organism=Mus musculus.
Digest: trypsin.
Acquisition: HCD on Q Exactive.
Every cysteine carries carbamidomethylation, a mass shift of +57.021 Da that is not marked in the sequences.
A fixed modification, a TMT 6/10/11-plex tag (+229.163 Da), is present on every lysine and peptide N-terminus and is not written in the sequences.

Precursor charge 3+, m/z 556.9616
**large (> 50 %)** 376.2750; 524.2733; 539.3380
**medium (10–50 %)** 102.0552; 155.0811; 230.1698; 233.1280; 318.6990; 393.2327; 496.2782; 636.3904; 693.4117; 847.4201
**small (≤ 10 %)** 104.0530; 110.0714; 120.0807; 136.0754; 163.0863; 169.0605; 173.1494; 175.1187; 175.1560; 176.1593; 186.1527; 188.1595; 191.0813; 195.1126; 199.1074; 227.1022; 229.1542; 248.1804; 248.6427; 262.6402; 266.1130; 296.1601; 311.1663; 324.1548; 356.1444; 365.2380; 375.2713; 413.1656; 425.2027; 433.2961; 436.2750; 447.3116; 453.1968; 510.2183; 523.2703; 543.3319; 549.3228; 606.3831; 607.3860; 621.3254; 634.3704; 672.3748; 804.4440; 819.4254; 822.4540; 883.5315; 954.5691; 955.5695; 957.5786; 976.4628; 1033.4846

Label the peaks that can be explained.
376.2750 → y1
539.3380 → y2
636.3904 → y3
318.6990 → y3(2+)
693.4117 → y4
822.4540 → y5
393.2327 → b1
524.2733 → b2
621.3254 → b3
847.4201 → b5
976.4628 → b6
1033.4846 → b7
804.4440 → y5-H2O
365.2380 → a1
496.2782 → a2
819.4254 → a5
155.0811 → int. GP
195.1126 → int. PP
199.1074 → int. PE-CO
227.1022 → int. PE
324.1548 → int. PPE
356.1444 → int. PEE
413.1656 → int. PEEG
453.1968 → int. PPEE
510.2183 → int. PPEEG
102.0552 → imm(E)
104.0530 → imm(M)
136.0754 → imm(Y)
230.1698 → intact tag

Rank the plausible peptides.
YMPPEEGPYK, 99%